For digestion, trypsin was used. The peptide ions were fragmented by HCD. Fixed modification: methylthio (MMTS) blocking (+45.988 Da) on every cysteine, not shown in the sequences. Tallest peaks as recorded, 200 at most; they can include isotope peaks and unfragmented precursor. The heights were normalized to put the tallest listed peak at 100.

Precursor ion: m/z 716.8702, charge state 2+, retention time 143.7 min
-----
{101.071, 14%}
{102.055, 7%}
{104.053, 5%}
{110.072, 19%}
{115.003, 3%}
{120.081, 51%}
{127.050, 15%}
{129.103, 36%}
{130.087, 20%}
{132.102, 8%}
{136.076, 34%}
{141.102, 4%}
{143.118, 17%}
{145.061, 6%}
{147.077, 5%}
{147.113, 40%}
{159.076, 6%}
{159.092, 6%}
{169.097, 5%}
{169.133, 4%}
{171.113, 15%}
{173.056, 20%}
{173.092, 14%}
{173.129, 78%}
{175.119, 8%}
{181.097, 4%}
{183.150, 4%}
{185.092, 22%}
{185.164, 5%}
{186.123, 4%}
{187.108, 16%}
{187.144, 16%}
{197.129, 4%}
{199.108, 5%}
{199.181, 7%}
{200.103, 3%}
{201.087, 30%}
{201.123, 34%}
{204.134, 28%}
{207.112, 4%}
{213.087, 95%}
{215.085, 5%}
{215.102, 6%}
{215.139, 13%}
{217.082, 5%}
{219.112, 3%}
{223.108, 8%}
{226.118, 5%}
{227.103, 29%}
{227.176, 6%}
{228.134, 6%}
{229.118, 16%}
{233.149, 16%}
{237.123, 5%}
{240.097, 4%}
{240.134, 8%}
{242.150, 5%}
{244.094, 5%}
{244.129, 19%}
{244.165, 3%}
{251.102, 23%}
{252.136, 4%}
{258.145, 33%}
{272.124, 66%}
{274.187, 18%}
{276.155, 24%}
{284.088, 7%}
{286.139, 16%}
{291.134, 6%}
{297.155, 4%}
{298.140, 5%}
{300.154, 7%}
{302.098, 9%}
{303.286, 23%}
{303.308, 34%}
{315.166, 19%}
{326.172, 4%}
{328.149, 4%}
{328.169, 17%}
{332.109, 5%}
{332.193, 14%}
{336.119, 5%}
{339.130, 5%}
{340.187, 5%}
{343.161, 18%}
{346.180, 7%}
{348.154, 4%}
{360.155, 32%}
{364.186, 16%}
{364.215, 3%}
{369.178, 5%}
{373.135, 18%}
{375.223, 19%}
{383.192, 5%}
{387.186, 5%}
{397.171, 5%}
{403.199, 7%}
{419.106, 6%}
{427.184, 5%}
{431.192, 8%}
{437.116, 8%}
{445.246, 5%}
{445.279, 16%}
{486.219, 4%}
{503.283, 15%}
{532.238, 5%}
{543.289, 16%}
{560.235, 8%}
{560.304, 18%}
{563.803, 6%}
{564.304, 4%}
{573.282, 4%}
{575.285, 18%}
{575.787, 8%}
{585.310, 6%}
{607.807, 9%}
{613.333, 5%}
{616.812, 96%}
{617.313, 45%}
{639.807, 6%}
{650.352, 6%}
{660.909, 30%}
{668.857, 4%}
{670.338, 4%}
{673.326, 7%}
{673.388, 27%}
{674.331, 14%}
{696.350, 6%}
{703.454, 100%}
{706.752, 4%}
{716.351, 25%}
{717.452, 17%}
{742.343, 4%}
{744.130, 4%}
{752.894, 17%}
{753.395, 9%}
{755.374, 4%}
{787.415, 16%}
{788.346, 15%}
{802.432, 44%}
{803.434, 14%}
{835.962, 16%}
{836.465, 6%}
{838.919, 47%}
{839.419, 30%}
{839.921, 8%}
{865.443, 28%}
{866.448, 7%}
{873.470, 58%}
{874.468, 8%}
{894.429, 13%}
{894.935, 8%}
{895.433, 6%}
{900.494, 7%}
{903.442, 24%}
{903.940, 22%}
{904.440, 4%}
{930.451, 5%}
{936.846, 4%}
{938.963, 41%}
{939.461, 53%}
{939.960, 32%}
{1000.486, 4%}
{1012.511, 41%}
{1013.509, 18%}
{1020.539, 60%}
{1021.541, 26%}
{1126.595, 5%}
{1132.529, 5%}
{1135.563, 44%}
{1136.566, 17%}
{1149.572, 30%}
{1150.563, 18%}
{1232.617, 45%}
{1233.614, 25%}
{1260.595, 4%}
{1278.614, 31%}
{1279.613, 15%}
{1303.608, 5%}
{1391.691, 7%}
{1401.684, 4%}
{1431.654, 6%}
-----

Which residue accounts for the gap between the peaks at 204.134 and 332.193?
They sit 128.059 apart, and that matches glutamine (Q) (residue mass 128.059).

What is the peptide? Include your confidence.
SLPDFAELDLQGK
Est. probability: 99%
Close rivals: none close

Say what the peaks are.
101.071: immonium Q, 102.055: immonium E, 120.081: immonium F, 129.103: y1-H2O, 130.087: y1-NH3, 147.113: y1, 173.129: a2, 186.123: y2-H2O, 187.108: y2-NH3, 201.123: b2, 204.134: y2, 315.166: y3-NH3, 326.172: internal-LPD, 332.193: y3, 348.154: internal-FAE, 360.155: internal-PDF, 431.192: internal-PDFA, 445.279: y4, 560.235: internal-PDFAE, 560.304: y5, 607.807: y11-H2O++, 616.812: y11++, 617.313: y11++ iso1, 673.388: y6, 742.343: b7-H2O, 802.432: y7, 803.434: y7 iso1, 873.470: y8, 874.468: y8 iso1, 1020.539: y9, 1021.541: y9 iso1, 1135.563: y10, 1136.566: y10 iso1, 1232.617: y11, 1233.614: y11 iso1
Probable co-eluting peptide: GDVAEGDLIEHFSQFGAVEK [z=3] - 173.056: b2, 272.124: b3, 276.155: y2, 343.161: b4, 375.223: y3, 503.283: y5, 650.352: y6, 865.443: y8, 1012.511: y9, 1149.572: y10, 1278.614: y11, 1391.691: y12